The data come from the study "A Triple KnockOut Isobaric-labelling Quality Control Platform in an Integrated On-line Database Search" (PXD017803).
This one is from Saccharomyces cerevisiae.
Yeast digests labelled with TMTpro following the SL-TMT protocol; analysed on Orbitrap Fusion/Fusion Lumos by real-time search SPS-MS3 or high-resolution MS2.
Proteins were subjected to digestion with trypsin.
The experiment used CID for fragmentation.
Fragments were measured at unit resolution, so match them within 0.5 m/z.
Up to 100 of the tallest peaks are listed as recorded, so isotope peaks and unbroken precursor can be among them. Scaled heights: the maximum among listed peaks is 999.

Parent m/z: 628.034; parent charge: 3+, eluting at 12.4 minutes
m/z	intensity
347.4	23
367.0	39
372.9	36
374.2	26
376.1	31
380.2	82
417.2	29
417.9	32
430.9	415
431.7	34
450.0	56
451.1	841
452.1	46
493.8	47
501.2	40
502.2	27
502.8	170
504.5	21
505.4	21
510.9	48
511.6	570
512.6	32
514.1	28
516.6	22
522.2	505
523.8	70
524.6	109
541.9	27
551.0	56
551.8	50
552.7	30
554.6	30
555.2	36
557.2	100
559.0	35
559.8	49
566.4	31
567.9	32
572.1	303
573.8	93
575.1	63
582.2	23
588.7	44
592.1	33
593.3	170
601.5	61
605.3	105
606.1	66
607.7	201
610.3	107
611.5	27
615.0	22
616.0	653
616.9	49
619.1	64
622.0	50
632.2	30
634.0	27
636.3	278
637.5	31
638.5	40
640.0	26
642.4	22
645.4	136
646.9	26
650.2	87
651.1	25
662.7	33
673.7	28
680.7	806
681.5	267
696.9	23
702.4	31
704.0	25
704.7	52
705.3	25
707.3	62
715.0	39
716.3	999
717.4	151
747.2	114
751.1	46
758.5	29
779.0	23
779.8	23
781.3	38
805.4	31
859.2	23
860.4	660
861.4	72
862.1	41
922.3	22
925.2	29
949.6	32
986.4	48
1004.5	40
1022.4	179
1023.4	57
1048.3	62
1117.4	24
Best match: [iTRAQ8plex]-ASGNIIPSSTGAAK[iTRAQ8plex] [0.99]
Chemical formula: C67[13C]14H140N22[15N]2O26; Calculated mass: 1881.0781 Da; Explained intensity: 59%; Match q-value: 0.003; Precursor neutral mass: 1881.080 Da
Annotated peaks:
y1	451.1
y2	522.2
y3	593.3
y4	650.2
y8	1022.4
y8(2+)	511.6
b5	747.2
b6	860.4
b6(2+)	430.9
b11(2+)	645.4
b12(2+)	680.7
b13(2+)	716.3
y8-H2O(2+)	502.8
b9-H2O(2+)	557.2
b10-H2O(2+)	607.7
b11-H2O(2+)	636.3
y1+i	452.1
y4+i	651.1
b6+i	861.4
y8+i	1023.4